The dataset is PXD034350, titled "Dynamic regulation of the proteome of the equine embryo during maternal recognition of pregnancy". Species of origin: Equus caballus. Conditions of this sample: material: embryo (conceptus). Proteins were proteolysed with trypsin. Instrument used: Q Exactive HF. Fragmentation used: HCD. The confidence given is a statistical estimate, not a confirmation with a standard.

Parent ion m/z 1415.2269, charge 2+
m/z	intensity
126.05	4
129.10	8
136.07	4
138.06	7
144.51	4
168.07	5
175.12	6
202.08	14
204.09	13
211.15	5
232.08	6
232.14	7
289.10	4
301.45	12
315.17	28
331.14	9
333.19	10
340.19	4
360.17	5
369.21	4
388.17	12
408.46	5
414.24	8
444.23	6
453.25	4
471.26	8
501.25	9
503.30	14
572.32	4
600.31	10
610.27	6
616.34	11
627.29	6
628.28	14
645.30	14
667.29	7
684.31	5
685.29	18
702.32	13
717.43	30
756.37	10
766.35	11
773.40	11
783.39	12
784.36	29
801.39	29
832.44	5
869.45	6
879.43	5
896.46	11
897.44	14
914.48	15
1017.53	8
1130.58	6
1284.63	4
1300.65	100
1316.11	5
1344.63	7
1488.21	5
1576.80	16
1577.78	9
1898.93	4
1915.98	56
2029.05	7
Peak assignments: no ion series assigned
Assignment: not identified
Neutral mass: 2828.439 Da